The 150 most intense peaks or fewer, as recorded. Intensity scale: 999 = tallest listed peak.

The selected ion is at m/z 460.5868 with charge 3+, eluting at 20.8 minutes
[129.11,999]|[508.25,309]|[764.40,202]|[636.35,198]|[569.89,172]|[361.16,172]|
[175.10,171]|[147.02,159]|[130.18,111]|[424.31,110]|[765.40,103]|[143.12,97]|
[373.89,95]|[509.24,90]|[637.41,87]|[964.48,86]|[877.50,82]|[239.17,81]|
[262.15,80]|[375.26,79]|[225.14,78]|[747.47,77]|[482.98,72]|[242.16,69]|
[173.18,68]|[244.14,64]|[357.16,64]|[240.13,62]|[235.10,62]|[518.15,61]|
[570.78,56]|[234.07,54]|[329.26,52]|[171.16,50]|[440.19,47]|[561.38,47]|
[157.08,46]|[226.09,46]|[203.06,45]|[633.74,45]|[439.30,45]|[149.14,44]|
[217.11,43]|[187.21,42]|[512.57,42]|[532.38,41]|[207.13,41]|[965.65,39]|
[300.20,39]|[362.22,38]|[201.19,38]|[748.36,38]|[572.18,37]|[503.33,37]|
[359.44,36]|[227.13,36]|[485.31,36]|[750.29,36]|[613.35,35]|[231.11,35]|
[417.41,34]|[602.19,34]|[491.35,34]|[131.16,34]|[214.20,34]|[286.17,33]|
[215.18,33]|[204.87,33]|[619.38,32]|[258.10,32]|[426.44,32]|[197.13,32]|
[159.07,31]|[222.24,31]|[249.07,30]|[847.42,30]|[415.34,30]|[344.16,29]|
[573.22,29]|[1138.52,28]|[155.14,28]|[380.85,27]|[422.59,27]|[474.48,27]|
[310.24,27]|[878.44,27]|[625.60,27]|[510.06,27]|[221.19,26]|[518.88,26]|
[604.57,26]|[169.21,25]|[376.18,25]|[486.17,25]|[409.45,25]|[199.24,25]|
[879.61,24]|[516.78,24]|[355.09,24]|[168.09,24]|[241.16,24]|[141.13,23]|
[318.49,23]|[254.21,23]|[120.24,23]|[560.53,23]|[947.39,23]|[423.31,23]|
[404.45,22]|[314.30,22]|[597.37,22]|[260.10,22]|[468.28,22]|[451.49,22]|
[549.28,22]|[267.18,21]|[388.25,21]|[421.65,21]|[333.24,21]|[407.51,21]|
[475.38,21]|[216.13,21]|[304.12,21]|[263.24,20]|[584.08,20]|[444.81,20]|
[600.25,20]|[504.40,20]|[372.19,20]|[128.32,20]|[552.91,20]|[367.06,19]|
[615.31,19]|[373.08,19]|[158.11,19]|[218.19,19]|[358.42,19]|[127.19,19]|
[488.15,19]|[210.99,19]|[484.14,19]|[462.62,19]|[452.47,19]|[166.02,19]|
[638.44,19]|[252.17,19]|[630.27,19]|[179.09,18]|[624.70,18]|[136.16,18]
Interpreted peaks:
* 175.10 = y1
* 1138.52 = y9
* 569.89 = y9^2+
* 242.16 = b2
* 214.20 = a2
* 361.16 = a3
* 877.50 = y7 or b7
Likeliest peptide: KIM[+15.9949]NQVFQSLR
Certainty: 0.45
Other possibilities: KLSSSSKVGMEVK (0.15)
More than one sequence is compatible with the scan.
Neutral mass: 1378.739 Da

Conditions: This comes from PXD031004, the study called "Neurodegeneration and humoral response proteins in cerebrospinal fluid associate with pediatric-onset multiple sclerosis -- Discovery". The sample comes from Homo sapiens. Sample details: material: cerebrospinal fluid; time: first demyelinating attack. The enzyme used for digestion was trypsin. Spectrometer: Orbitrap Fusion. Fragment masses are of low resolution, good to about 0.5 m/z.